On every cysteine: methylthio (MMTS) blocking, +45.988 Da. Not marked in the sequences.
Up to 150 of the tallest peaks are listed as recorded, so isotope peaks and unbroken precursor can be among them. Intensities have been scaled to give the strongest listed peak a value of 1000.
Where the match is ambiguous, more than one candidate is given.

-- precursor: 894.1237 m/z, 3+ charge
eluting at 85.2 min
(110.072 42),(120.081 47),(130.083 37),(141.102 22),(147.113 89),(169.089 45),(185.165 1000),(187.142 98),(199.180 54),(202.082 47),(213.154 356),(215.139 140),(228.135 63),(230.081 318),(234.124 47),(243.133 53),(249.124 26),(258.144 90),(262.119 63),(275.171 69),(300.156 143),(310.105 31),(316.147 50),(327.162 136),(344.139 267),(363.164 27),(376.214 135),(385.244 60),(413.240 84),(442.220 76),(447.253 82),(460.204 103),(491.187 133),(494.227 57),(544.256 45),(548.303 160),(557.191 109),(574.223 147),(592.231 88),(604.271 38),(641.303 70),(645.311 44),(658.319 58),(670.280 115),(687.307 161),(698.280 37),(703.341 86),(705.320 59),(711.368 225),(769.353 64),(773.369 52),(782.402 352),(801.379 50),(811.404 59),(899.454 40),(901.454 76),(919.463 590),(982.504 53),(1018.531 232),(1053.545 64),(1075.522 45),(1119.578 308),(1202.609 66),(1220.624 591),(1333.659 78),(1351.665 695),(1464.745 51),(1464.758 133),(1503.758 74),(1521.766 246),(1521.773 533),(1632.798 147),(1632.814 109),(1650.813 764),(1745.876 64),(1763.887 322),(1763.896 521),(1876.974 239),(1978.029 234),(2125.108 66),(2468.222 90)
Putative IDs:
#1 VINDNFTIIEGLMTTVHAYTATQK (confidence 0.99)
Mods: none; Calculated monoisotopic mass: 2679.3578 Da; Share of listed intensity explained: 68%; Cleavages seen: 19 of 23; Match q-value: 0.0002; Protein match: Glyceraldehyde-3-phosphate dehydrogenase (GAPDH, A0AAD8FZS8); Order taken from the database: V1-I2, N3-N5, A21-T22
Interpreted peaks:
110.07: imm(H)
120.08: imm(F)
147.11: y1
185.17: a2
187.14: int(TI-CO)
215.14: int(TI)
228.14: int(IN)
234.12: int(NF-CO)
243.13: int(IE)
249.12: int(FT)
258.14: y2-NH3
262.12: int(NF)
275.17: y2
300.16: int(IEG)
363.16: int(NFT)
413.24: int(IIEG)
447.25: y4
491.19: int(NDNF)
548.30: y5
703.34: b6
711.37: y6
782.40: y7
899.45: b8-H2O
901.45: y8-H2O
919.46: y8
1018.53: y9
1119.58: y10
1202.61: y11-H2O
1220.62: y11
1333.66: y12-H2O
1351.67: y12
1464.75: y13
1503.76: y14-H2O
1521.77: y14
1632.80: y15-H2O
1650.81: y15
1745.88: y16-H2O
1763.90: y16
1876.97: y17
1978.03: y18
2125.11: y19
2468.22: y22

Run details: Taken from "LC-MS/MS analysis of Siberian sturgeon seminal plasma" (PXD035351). Species: Acipenser baerii. Recorded for this sample: material: seminal plasma; treatment: LH-RH injection. The peptides come from proteins digested with trypsin. These spectra were measured on Orbitrap Exploris 480.